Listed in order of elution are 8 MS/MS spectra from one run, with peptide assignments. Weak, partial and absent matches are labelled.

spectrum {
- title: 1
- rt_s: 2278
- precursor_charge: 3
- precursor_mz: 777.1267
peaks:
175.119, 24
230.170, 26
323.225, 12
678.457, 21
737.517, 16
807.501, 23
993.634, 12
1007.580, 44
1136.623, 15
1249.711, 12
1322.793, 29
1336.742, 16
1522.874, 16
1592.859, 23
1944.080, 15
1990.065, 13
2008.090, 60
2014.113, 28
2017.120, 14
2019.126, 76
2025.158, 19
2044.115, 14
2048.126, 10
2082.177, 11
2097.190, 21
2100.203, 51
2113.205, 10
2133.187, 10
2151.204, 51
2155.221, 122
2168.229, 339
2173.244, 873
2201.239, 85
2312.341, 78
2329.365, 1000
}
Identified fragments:
175.119: y1
678.457: y3
807.501: y4
1007.580: y6
1136.623: y7
1249.711: y8
1336.742: y9
1592.859: y11
737.517: b1
993.634: b3
1322.793: b6
1522.874: b8
2329.365: precursor
Peptide call: [+304.2071]-K[+304.2071]QQSLEAEEAK[+304.2071]R
Match probability: 90%

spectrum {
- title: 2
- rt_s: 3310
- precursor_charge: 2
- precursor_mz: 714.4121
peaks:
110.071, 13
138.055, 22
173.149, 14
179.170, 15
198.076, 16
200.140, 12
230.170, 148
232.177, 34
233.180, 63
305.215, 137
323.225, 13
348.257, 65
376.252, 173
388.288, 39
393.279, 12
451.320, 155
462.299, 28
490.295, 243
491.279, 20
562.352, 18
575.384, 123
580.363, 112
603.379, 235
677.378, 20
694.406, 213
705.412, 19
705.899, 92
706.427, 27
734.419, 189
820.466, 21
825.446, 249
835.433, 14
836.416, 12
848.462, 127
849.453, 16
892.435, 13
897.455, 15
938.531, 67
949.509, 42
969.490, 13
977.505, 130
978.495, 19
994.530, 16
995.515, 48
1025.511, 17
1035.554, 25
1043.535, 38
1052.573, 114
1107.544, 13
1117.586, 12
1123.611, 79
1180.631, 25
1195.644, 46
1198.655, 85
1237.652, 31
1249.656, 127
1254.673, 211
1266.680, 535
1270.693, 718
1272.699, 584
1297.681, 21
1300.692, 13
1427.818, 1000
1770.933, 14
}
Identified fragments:
451.320: y1
580.363: y2
694.406: y3
825.446: y4
938.531: y5
1052.573: y6
376.252: b1
490.295: b2
603.379: b3
734.419: b4
848.462: b5
977.505: b6
562.352: y2-18
677.378: y3-17
1035.554: y6-17
348.257: a1
462.299: a2
575.384: a3
706.427: a4
820.466: a5
949.509: a6
705.412: precursor-18^2
705.899: precursor-17^2
1427.818: precursor
305.215: cleaved tag
Peptide call: [+304.2071]-ANIMNEK[+304.2071]
Match probability: 99%

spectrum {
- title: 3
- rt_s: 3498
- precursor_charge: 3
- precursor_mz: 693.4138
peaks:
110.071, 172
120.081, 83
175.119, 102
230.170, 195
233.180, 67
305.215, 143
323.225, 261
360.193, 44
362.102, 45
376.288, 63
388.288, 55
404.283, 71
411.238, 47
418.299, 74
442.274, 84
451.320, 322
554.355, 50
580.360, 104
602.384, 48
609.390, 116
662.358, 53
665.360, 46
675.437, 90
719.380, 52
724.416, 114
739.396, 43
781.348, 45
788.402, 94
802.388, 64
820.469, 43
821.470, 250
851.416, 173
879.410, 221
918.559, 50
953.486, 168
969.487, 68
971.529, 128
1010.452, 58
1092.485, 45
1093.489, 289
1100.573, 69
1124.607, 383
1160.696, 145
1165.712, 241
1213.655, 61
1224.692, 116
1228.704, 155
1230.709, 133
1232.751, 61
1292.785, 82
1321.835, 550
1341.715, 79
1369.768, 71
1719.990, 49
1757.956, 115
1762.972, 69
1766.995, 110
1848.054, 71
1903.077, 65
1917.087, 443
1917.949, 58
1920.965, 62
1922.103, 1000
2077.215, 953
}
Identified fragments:
175.119: y1
971.529: y9
1100.573: y10
1213.655: y11
1341.715: y12
554.355: b4^2
1292.785: b6
1719.990: b10
662.358: y12-18^2
305.215: cleaved tag
Peptide call: [+304.2071]-K[+304.2071]QLEGQLQGEALR
Match probability: 90%

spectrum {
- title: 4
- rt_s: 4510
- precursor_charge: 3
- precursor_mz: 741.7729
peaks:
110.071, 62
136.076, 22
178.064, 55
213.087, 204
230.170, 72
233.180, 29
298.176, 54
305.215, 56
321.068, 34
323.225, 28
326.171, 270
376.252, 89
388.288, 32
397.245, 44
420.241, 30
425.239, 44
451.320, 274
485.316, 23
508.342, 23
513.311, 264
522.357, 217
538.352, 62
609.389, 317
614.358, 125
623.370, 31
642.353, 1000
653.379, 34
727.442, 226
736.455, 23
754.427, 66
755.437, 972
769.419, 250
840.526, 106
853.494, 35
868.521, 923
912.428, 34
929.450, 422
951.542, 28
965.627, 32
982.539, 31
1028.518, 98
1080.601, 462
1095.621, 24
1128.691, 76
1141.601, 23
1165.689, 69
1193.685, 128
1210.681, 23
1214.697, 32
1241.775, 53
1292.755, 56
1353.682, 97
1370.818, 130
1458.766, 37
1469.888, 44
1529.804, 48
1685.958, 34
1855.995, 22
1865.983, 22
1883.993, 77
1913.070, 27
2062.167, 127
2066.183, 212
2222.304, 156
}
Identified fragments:
451.320: y1
538.352: y2
653.379: y3
754.427: y4
853.494: y5
982.539: y6
1095.621: y7
420.241: b1
965.627: b3
1128.691: b4
1241.775: b5
1370.818: b6
1469.888: b7
1685.958: b9
136.076: Imm-Y
305.215: cleaved tag
Peptide call: [+304.2071]-DK[+304.2071]LYLEVTDSK[+304.2071]
Match probability: 90%
Probable second peptide in the scan: [+304.2071]-AHEILPDLVC[+57.0215]C[+57.0215]SAK[+304.2071] (3+, m/z 741.07): b2 513.311, y2 522.357, y3 609.389, b3 642.353, b4 755.437, y4 769.419, b5 868.521, y5 929.450, y6 1028.518, b7 1080.601, y7 1141.601, b8 1193.685, b9 1292.755, y9 1353.682

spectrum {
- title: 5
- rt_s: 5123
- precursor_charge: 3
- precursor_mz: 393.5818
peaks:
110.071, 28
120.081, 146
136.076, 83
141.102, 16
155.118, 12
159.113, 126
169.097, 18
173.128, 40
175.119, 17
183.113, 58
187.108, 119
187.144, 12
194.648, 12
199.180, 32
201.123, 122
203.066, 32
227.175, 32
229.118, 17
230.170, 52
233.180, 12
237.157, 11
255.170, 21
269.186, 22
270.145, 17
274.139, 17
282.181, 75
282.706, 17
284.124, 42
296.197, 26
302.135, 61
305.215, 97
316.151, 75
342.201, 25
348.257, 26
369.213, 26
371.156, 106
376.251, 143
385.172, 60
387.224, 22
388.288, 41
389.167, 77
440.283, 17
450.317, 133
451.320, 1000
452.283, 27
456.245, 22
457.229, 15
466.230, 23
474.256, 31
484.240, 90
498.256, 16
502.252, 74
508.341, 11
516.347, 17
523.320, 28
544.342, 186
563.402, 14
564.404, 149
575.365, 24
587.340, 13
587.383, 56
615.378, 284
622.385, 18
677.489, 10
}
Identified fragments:
451.320: y1
564.404: y2
282.706: y2^2
677.489: y3
502.252: b5
484.240: b5-18
474.256: a5
305.215: cleaved tag
Peptide call: [+42.0106]-ASSLTILK[+304.2071]
Match probability: 80%
Not ruled out: [+42.0106]-ASSTLILK[+304.2071] [5%]
These differ by one swap of neighbours.

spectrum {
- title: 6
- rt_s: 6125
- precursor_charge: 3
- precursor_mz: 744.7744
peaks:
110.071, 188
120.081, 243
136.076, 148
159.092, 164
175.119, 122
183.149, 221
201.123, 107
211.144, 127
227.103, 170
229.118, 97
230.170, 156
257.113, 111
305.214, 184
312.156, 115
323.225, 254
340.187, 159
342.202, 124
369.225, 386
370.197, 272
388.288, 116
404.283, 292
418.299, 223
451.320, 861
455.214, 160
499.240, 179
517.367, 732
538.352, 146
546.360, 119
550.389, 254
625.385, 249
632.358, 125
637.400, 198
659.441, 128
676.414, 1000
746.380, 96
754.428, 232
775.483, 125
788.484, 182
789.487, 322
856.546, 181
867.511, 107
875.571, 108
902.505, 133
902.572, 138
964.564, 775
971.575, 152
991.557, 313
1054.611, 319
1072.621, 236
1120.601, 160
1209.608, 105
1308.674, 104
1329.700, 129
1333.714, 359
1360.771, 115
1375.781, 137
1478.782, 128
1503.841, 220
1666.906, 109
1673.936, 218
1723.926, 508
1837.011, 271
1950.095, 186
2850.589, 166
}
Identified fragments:
451.320: y1
550.389: y2
418.299: b1
546.360: b3
659.441: b4
788.484: b5
305.214: cleaved tag
Peptide call: [+304.2071]-LAGLEILNDDPNLVK[+304.2071]
Match probability: 90%

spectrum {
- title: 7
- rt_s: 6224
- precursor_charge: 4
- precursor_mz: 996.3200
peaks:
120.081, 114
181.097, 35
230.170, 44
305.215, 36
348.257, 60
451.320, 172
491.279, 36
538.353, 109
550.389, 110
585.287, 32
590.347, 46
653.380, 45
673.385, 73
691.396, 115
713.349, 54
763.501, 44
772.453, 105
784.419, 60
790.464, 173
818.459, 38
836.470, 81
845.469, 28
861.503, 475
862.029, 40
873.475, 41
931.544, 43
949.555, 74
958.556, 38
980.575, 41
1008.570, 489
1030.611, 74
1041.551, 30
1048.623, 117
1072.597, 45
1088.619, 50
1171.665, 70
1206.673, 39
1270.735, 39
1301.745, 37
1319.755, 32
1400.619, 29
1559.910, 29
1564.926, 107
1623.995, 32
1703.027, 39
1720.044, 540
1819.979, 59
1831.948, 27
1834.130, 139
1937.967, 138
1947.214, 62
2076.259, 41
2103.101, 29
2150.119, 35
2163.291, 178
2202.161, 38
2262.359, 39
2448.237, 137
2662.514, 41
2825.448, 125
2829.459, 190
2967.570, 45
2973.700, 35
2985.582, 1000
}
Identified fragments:
451.320: y1
550.389: y2
763.501: y4
1623.995: y9
1834.130: y11
1947.214: y12
2076.259: y13
2163.291: y14
2262.359: y15
491.279: b2
590.347: b3
691.396: b4
790.464: b5
861.503: b6
1008.570: b7
1206.673: b9
1319.755: b10
1819.979: b15
1703.027: y10-18
673.385: b4-18
772.453: b5-18
1301.745: b10-18
348.257: a1
980.575: a7
585.287: int PTLGTD
845.469: int PGK[+304.2071]EE
958.556: int PGK[+304.2071]EEL
120.081: Imm-F
305.215: cleaved tag
Peptide call: [+304.2071]-ADVTVAFPTLGTDQVSELIPGK[+304.2071]EELNVVK[+304.2071]
Match probability: 99%

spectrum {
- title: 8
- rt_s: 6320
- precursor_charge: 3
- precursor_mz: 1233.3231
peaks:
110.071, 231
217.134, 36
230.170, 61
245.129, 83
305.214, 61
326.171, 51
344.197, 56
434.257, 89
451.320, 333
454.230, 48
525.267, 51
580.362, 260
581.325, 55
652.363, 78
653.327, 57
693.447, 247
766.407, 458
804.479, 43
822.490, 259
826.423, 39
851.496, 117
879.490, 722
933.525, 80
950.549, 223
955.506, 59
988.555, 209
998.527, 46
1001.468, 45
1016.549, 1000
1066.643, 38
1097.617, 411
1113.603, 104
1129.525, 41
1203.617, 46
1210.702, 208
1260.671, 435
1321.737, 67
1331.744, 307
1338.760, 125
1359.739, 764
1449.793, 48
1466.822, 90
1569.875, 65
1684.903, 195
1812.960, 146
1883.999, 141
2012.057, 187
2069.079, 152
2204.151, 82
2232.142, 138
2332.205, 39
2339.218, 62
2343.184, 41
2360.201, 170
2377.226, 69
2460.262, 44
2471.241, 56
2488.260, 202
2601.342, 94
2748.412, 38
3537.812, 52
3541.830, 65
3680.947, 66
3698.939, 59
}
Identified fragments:
451.320: y1
580.362: y2
693.447: y3
822.490: y4
950.549: y5
1097.617: y6
1210.702: y7
1338.760: y8
1466.822: y9
2339.218: y17
434.257: b1
581.325: b2
652.363: b3
766.407: b4
879.490: b5
1016.549: b6
1113.603: b7
1260.671: b8
1359.739: b9
1569.875: b11
1684.903: b12
1812.960: b13
1883.999: b14
2012.057: b15
2069.079: b16
2232.142: b17
2360.201: b18
2488.260: b19
2601.342: b20
2748.412: b21
804.479: y4-18
933.525: y5-17
1321.737: y8-17
1449.793: y9-17
2343.184: b18-17
2471.241: b19-17
851.496: a5
988.555: a6
1331.744: a9
2204.151: a17
2332.205: a18
2460.262: a19
217.134: int PF-28
245.129: int PF
326.171: int PLD
344.197: int PFV
454.230: int PLDQ
525.267: int PLDQA
653.327: int PLDQAQ
110.071: Imm-H
305.214: cleaved tag
Peptide call: [+304.2071]-EFANIHPFVPLDQAQGYQQLFQELEK[+304.2071]
Match probability: 99%

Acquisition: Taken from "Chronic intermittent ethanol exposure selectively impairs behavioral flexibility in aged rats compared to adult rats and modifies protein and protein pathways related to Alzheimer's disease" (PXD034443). This sample is of Rattus norvegicus origin. The sample: material: hippocampus; time: young adult (8 weeks old at start); tmt mix: ethanol gavage and water gavage rats; fraction: 5. Proteolysis: trypsin. Run on Q Exactive HF.